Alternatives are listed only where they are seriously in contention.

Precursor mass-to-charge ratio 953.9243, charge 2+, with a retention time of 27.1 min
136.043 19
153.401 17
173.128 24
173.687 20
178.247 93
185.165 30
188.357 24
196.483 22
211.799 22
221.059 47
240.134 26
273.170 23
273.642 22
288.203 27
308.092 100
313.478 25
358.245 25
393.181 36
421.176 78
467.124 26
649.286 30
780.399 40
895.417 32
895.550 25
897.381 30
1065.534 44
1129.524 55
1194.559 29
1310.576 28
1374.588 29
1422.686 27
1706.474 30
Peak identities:
m/z 780.399: y6
m/z 895.417: y7
m/z 1129.524: y9
m/z 897.381: y15++
m/z 421.176: b4
m/z 649.286: b6
m/z 358.245: y3-CH4SO
m/z 1194.559: y10-CH4SO
m/z 240.134: b3-H2O
m/z 173.128: a2
m/z 393.181: a4
m/z 308.092: SGM[+31.9898] internal
What it could be:
  ISGM[+31.9898]IDESFDTEQM[+15.9949]KK	0.40
Observed mass: 1905.834 Da

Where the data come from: Sample species: Prevotella intermedia ATCC 25611 = DSM 20706. The sample: strain: ATCC 25611. The protease here was trypsin. Which instrument? Orbitrap Fusion Lumos.